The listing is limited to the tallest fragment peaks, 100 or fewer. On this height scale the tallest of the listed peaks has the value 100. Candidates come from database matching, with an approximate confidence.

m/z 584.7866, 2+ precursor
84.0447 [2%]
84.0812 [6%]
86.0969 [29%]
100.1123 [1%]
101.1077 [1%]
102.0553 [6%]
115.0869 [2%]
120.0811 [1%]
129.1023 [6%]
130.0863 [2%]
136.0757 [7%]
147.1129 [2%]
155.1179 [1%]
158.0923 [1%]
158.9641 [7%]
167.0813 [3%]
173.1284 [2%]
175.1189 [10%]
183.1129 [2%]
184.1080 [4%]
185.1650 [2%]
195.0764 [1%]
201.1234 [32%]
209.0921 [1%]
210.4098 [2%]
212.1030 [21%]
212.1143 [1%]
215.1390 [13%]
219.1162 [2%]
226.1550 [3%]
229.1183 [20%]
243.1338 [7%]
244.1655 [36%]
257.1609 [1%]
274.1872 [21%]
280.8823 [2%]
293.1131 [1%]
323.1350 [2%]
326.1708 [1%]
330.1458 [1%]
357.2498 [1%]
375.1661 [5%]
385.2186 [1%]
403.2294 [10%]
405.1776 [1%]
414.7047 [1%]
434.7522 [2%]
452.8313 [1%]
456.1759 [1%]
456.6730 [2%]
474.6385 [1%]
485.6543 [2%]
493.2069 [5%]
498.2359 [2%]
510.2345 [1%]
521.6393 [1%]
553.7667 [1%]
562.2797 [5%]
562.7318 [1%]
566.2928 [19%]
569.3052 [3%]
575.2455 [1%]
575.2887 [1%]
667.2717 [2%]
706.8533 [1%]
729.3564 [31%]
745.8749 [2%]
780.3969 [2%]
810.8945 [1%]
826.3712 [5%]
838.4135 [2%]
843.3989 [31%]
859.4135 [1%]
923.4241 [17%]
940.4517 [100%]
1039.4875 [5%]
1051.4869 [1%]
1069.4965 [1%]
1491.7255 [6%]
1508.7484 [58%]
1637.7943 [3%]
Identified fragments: 175.1189 y1, 274.1872 y2, 403.2294 y3, 566.2928 y4, 729.3564 y5, 843.3989 y6, 940.4517 y7, 1069.4965 y8, 229.1183 b2, 326.1708 b3, 158.0923 y1-NH3, 257.1609 y2-NH3, 385.2186 y3-H2O, 826.3712 y6-NH3, 923.4241 y7-NH3, 1051.4869 y8-H2O, 201.1234 a2, 184.1080 int. PN-CO, 212.1030 int. PN, 293.1131 int. YE, 375.1661 int. PNY, 456.1759 int. YYE, 667.2717 int. PNYYE, 84.0447 immonium E-H2O, 102.0553 immonium E, 136.0757 immonium Y
Candidate: VEPNYYEVR [0.99]
Mods: none
Theoretical neutral mass: 1167.5560 Da
Precursor error: +2.2 ppm
Cleavages seen: 8 of 8
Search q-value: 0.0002
Protein: Neurotransmitter-gated ion-channel transmembrane domain-containing protein (NVIE_021530, A0A060HTK4)
Taxon: Nitrososphaera viennensis
Order not shown by the fragments: none

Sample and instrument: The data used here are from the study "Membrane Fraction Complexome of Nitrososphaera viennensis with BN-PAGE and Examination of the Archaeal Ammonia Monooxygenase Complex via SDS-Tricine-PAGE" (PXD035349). Sample origin: Nitrososphaera viennensis EN76. Recorded for this sample: strain: EN76; material: membrane fraction; medium: freshwater medium with ammonium chloride and pyruvate; setting: continuous bioreactor culture; extract: n-dodecyl-beta-D-maltoside solubilised membrane proteins, gel bands. The proteins underwent trypsin digestion. Mass spectrometer used: Q Exactive HF. Fragment m/z values are singly charged equivalents where a charge could be assigned, and as recorded otherwise.